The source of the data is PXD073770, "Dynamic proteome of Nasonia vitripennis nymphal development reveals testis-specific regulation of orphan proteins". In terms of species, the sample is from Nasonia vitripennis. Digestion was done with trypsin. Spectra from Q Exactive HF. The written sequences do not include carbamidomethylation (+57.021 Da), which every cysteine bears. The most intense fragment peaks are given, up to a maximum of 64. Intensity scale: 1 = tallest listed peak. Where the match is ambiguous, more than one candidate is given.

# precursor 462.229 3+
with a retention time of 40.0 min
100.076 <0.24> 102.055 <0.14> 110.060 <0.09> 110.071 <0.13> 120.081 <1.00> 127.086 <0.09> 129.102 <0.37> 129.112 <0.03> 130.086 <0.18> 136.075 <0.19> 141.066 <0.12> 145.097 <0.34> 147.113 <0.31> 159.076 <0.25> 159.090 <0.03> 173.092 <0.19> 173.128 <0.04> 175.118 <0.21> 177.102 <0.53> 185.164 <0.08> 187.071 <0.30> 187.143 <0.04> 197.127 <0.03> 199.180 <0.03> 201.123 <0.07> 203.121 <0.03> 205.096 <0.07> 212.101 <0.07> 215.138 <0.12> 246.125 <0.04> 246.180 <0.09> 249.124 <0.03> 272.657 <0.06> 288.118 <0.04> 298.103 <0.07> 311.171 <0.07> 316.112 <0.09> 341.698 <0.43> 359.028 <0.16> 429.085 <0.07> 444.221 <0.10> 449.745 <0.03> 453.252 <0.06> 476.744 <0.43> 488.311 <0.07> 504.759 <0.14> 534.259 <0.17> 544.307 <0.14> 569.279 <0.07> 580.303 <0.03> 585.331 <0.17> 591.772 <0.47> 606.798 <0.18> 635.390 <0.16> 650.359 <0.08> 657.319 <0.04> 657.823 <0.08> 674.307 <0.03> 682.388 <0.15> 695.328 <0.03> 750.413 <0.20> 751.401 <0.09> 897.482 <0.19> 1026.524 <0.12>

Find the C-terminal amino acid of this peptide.
Lysine, K.

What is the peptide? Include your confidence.
1) ATGEEFDFNKVK	99%

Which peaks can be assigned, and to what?
102.06 Imm-E, 120.08 Imm-F, 129.10 y1-H2O, 130.09 y1-NH3, 145.10 a2, 147.11 y1, 173.09 b2, 212.10 b3-H2O, 246.18 y2, 288.12 int TGE, 298.10 int GEE-H2O, 316.11 int GEE, 504.76 y8-H2O^2, 569.28 y9-H2O^2, 606.80 y10^2, 635.39 y5, 657.32 y11^2, 750.41 y6, 897.48 y7, 1026.52 y8

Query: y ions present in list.
y1, y2, y5, y6, y7, y8, y10 and y11.

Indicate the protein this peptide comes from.
Rab GDP dissociation inhibitor (A0A7M7Q2W4), residues 423 to 434; it is shared, with other genes numbering 1.

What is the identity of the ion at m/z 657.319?
m/z 657.319 is labelled y11^2, which refers to the last 11 residues (TGEEFDFNKVK), charge 2+.